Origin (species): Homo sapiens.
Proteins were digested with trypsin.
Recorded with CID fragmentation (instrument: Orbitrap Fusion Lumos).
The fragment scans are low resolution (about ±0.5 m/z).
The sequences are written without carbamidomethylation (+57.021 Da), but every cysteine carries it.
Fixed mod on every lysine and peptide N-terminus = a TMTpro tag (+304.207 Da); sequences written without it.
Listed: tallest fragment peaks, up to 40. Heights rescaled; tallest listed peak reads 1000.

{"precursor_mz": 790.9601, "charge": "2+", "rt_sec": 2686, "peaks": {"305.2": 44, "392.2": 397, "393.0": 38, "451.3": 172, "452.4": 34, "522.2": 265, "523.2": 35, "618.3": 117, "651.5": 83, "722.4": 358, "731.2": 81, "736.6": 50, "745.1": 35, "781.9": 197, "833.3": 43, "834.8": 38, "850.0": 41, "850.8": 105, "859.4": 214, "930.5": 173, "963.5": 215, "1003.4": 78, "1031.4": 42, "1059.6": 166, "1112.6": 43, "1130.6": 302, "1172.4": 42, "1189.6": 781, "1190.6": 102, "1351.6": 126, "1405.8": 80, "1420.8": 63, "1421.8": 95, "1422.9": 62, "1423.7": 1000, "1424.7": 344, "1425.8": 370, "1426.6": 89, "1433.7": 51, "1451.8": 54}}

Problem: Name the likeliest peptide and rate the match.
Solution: SPELQAEAK
How sure: 0.99
Competing matches: none

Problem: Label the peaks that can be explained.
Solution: 392.2 -> b1 | 451.3 -> y1 | 452.4 -> y1 isotope | 522.2 -> y2 | 523.2 -> y2 isotope | 618.3 -> b3 | 651.5 -> y3 | 722.4 -> y4 | 731.2 -> b4 | 781.9 -> p-H2O++ | 833.3 -> y5-NH3 | 859.4 -> b5 | 930.5 -> b6 | 963.5 -> y6 | 1031.4 -> a7 | 1059.6 -> b7 | 1112.6 -> b8-H2O | 1130.6 -> b8 | 1189.6 -> y8 | 1190.6 -> y8 isotope